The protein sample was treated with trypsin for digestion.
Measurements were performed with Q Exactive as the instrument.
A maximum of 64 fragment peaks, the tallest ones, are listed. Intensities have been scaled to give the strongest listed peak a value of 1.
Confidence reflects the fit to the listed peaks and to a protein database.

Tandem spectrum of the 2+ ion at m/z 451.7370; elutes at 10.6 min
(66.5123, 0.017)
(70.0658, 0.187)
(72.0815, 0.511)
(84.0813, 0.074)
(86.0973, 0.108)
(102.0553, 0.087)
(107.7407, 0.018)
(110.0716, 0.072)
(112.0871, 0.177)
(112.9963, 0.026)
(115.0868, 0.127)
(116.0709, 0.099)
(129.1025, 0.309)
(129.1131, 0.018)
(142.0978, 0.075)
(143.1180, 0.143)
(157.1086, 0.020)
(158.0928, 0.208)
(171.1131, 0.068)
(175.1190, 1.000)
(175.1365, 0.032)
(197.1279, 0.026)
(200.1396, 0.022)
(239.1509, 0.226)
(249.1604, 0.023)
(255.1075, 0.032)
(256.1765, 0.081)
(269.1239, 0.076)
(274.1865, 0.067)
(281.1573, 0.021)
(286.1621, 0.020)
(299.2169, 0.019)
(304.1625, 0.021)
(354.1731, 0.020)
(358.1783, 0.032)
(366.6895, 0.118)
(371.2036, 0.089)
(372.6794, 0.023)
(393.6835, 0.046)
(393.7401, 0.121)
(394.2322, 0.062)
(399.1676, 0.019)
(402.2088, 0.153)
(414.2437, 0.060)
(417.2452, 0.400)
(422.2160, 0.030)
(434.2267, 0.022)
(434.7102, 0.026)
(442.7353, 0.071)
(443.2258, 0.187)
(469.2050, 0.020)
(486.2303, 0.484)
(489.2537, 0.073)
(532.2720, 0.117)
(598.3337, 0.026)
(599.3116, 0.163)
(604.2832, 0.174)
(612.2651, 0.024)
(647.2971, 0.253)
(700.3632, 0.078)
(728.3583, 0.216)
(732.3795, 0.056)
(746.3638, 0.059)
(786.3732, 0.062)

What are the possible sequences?
VRDDLER (firm, 99%)

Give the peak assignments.
  175.12 y1
  72.08 imm V
  486.23 b4
  417.25 y3
  647.30 y5
  239.15 b2-NH3
  728.36 b6
  158.09 y1-NH3
  443.23 precursor-NH3++
  112.09 imm R-NH3
  599.31 b5
  532.27 y4
  86.10 imm L/I
  371.20 b3
  102.06 imm E
  256.18 b2
  700.36 a6
  442.74 precursor-H2O++
  786.37 y6-NH3
  304.16 y2
  469.21 b4-NH3
  157.11 y1-H2O
  354.17 b3-NH3
  129.11 imm R

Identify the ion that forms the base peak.
The peak at m/z 175.1190 is y1: the last residue (R), charge 1+.

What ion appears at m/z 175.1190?
The signal at m/z 175.1190 is annotated y1: the last residue (R), charge 1+.

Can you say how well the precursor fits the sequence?
The expected m/z is 451.7381, making the error -2.5 ppm.